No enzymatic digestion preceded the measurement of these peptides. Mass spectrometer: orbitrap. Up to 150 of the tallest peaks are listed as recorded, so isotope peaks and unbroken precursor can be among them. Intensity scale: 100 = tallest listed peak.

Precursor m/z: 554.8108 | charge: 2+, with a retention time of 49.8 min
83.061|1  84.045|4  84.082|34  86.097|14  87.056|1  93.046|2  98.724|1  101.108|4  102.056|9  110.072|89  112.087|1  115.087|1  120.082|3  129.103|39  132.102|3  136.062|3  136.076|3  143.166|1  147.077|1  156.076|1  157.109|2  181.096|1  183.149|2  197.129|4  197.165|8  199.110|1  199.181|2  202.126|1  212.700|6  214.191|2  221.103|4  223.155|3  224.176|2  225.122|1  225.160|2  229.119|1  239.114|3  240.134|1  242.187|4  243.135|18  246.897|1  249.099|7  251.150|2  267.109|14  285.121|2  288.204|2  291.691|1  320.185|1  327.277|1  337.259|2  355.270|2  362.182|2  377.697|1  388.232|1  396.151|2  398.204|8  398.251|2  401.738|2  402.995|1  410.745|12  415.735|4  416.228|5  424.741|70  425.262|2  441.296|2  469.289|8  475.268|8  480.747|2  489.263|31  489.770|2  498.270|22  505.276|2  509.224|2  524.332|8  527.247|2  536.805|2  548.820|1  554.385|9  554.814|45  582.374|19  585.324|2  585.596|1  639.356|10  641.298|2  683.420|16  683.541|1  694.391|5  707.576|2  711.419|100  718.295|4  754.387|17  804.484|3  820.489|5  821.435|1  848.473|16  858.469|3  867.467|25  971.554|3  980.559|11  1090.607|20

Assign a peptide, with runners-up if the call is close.
RLQAIEHEL (0.99)

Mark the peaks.
84.045 → imm. E-H2O
86.097 → imm. L/I
102.056 → imm. E
110.072 → imm. H
112.087 → imm. R-NH3
132.102 → y1
239.114 → int EH-CO
243.135 → y2-H2O
249.099 → int EH-H2O
267.109 → int EH
291.691 → b5 2+
396.151 → int EHE
398.204 → y3
398.251 → b3
415.735 → b7-H2O 2+
416.228 → b7-NH3 2+
424.741 → b7 2+
441.296 → a4
469.289 → b4
480.747 → b8-NH3 2+
489.263 → b8 2+
489.770 → b8 2+ M+1
527.247 → y4
554.814 → precursor 2+
582.374 → b5
683.420 → a6
694.391 → b6-NH3
711.419 → b6
848.473 → b7
Probably mixed in: KLIDDVHRL [z=2] - b2 242.187, y2 288.204, b3 355.270, y3 425.262, y4 524.332, b5 585.324, y5 639.356, y6 754.387, y7 867.467, y8 980.559